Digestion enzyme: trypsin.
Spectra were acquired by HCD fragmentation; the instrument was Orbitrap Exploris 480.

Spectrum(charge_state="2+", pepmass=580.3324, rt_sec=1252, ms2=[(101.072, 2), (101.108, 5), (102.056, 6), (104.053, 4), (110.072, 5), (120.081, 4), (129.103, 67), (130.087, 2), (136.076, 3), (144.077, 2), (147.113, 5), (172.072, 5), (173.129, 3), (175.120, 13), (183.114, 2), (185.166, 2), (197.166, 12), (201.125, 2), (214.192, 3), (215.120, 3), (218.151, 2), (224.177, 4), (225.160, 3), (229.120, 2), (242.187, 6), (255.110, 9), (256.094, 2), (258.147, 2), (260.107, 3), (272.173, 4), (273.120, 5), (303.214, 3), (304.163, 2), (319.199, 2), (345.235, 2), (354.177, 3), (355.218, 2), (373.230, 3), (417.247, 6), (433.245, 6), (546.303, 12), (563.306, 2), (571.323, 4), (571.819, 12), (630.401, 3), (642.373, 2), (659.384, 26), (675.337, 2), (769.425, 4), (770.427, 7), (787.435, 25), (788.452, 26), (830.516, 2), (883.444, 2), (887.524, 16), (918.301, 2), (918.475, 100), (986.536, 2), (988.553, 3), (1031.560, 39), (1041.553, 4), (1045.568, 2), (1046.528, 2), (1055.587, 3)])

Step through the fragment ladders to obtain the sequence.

Precursor record: m/z 580.3324 | charge 2+ | neutral mass 1158.650 Da.

y-ion ladder, read starting at the C-terminus, from H2O plus a proton (19.018):
y1 175.120: +156.102 = R
y2 304.163: +129.043 = E
y3 417.247: +113.084 = L/I
y ion 787.435: +370.188 = an unresolved gap
y ion 918.475: +131.040 = M
y ion 1031.560: +113.085 = L/I
What remains between the final y ion and the whole peptide (MH+)? 128.10 = K

The b series goes from the N-terminus, and its starting value is a proton (1.007):
b2 242.187: +241.180 = a gap consistent with K + L/I
b3 373.230: +131.043 = M

Reading, N- to C-terminus: KLM<370.188>LER (unresolved stretches are given as masses). Leu and Ile weigh the same, so both are written L.

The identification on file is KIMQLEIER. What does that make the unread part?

370.188 = QLE (calculated 370.185)
Whole peptide: calculated 1158.643 Da, measured 1158.650.

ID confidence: 0.99
Interpreted peaks: y1 +R 175.120, y2 +E 304.163, y3 +I 417.247, y6 +QLE 787.435, y7 +M 918.475, y8 +I 1031.560, b2 +KI 242.187, b3 +M 373.230, y6-H2O 769.425, b2-H2O 224.177, b2-NH3 225.160, b3-H2O 355.218, a1 101.108, a2 214.192, a3 345.235, prec-H2O++ 571.323, prec-NH3++ 571.819, int. MQ 260.107, Q immonium 101.072, E immonium 102.056, M immonium 104.053
Likely interfering peptide: NGTVELLNTAK/2 at m/z 580.32, with y1 147.113, b2 172.072, y2 218.151, b3 273.120, y3 319.199, y4 433.245, y7 788.452, y8 887.524